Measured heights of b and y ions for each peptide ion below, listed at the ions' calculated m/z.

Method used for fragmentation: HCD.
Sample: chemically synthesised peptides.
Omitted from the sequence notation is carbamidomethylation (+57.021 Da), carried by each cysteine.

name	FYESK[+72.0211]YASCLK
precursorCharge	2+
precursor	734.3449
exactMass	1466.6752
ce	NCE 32
m/z (Th)  Int.  annotation
147.113  100  y1
260.197  25  y2
311.139  100  b2
364.169  24  b5 2+
440.182  28  b3
514.758  7  y8 2+
527.214  6  b4
660.811  2  y10 2+
727.330  5  b5
1157.551  3  y9
END

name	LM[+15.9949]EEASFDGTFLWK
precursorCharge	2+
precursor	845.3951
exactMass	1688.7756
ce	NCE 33
m/z (Th)  Int.  annotation
147.113  100  y1
261.127  30  b2
333.192  23  y2
390.169  21  b3
446.276  15  y3
593.345  13  y4
751.414  22  y6
866.441  30  y7
1013.509  33  y8
1100.541  71  y9
1171.578  29  y10
1300.621  12  y11
1429.663  28  y12
END

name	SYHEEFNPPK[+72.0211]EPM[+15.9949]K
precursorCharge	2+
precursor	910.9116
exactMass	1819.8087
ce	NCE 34
m/z (Th)  Int.  annotation
147.113  18  y1
294.148  10  y2
388.162  82  b3
391.201  87  y3
517.204  36  b4
520.244  8  y4
646.247  39  b5
785.864  8  y12 2+
793.315  38  b6
817.412  13  y6
907.358  61  b7
914.465  100  y7
1028.508  7  y8
1175.577  12  y9
1304.619  8  y10
1430.622  12  b11
1433.662  11  y11
END

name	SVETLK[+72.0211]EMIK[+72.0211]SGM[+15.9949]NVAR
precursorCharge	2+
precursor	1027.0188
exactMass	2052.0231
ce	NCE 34
m/z (Th)  Int.  annotation
175.119  100  y1
187.108  68  b2
246.156  38  y2
316.150  37  b3
345.224  14  y3
417.198  50  b4
459.267  25  y4
530.282  24  b5
532.282  11  y9 2+
663.324  46  y6
730.398  17  b6
750.356  79  y7
859.441  24  b7
950.472  81  y8
1063.556  46  y9
1194.597  38  y10
1323.640  36  y11
1523.756  72  y12
END

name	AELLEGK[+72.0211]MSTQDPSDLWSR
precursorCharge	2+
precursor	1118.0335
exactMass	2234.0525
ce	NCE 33
m/z (Th)  Int.  annotation
175.119  64  y1
201.087  24  b2
262.151  21  y2
314.171  31  b3
448.230  16  y3
561.314  16  y4
676.341  18  y5
763.373  20  y6
860.426  100  y7
1291.591  22  y11
1422.632  23  y12
END

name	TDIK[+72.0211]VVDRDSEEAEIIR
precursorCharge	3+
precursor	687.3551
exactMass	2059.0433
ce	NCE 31
m/z (Th)  Int.  annotation
175.119  58  y1
217.082  44  b2
288.203  7  y2
301.187  1  y5 2+
330.166  6  b3
401.287  10  y3
422.227  1  b7 2+
430.230  3  y7 2+
530.282  17  b4
530.330  6  y4
557.791  11  b9 2+
601.307  2  b10 2+
601.367  19  y5
609.310  30  y10 2+
629.350  2  b5
665.828  22  b11 2+
666.823  16  y11 2+
716.357  37  y12 2+
730.349  1  b12 2+
730.409  12  y6
765.892  100  y13 2+
859.452  8  y7
865.950  76  y14 2+
922.492  15  y15 2+
943.473  1  b16 2+
946.484  10  y8
980.005  4  y16 2+
1061.511  4  y9
1114.574  5  b9
1201.606  3  b10
1330.649  2  b11
1332.639  1  y11
END

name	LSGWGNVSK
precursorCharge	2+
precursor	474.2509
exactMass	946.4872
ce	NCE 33
m/z (Th)  Int.  annotation
147.113  15  y1
201.123  38  b2
234.145  27  y2
258.145  12  b3
333.213  14  y3
447.256  11  y4
504.278  61  y5
690.357  21  y6
747.378  72  y7
834.410  100  y8
END

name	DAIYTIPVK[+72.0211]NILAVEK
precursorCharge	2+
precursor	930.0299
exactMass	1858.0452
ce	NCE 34
m/z (Th)  Int.  annotation
147.113  16  y1
187.071  15  b2
276.155  8  y2
300.155  44  b3
446.261  12  y4
463.219  4  b4
559.345  12  y5
564.266  7  b5
591.858  6  y10 2+
648.400  4  y11 2+
672.429  5  y6
786.472  10  y7
986.588  11  y8
1182.709  100  y10
1295.793  11  y11
1396.841  8  y12
1559.904  4  y13
END

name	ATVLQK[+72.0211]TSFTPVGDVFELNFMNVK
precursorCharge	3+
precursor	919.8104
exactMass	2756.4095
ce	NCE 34
m/z (Th)  Int.  annotation
147.113  33  y1
173.092  12  b2
246.181  13  y2
272.160  29  b3
357.213  4  b6 2+
360.224  45  y3
385.245  22  b4
491.265  36  y4
513.303  20  b5
638.333  27  y5
713.419  21  b6
752.376  53  y6
804.908  7  y14 2+
814.467  13  b7
865.460  59  y7
994.503  46  y8
1048.567  5  b9
1141.571  100  y9
1149.615  20  b10
1240.639  15  y10
1355.666  10  y11
1412.688  44  y12
1511.756  8  y13
1608.809  16  y14
END

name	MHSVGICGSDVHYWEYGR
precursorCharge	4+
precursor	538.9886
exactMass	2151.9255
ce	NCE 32
m/z (Th)  Int.  annotation
175.119  95  y1
232.140  11  y2
269.107  38  b2
313.160  9  b6 2+
356.139  12  b3
395.204  58  y3
437.198  30  y6 2+
455.207  3  b4
505.728  42  y7 2+
510.214  32  y12 3+
512.229  68  b5
524.246  59  y4
555.262  12  y8 2+
612.775  10  y9 2+
625.313  63  b6
656.291  16  y10 2+
684.802  100  y11 2+
710.326  55  y5
764.817  59  y12 2+
873.389  71  y6
929.397  1  b9
1010.448  39  y7
1011.450  10  y17 2+
END